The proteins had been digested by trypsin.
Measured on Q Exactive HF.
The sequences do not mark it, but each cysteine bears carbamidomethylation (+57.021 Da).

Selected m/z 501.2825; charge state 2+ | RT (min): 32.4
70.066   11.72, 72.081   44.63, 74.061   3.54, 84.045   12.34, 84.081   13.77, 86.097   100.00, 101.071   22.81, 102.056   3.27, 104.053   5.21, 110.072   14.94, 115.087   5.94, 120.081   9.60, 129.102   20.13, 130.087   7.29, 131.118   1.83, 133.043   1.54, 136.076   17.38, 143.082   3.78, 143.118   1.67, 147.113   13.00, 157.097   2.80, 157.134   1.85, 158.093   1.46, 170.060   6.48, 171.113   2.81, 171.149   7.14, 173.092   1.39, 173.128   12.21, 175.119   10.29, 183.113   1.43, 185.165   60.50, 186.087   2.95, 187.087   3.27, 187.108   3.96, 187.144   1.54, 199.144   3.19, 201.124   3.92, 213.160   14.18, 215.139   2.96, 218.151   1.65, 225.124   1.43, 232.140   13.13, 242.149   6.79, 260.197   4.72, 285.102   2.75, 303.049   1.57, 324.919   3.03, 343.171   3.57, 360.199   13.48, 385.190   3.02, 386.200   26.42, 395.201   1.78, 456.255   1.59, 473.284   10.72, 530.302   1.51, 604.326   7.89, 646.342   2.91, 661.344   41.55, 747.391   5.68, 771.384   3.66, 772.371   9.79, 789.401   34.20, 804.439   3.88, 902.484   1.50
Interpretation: VIQGMIQGR
Confidence in the match: 0.99
Mods: none
Elemental formula: C42H76N14O12S
Explained intensity: 63%
Measured neutral mass: 1000.550 Da
Residues whose order the peaks leave open: none
Labelled peaks: immonium V 72.081, immonium Q-NH3 84.045, immonium L/I 86.097, immonium Q 101.071, immonium M 104.053, y1-NH3 158.093, y1 175.119, a2 185.165, QG internal 186.087, b2 213.160, y2 232.140, IQ internal 242.149, y3-NH3 343.171, y3 360.199, y7^2 395.201, y4-NH3 456.255, y4 473.284, y5 604.326, y6 661.344, y7-NH3 772.371, y7 789.401, y8 902.484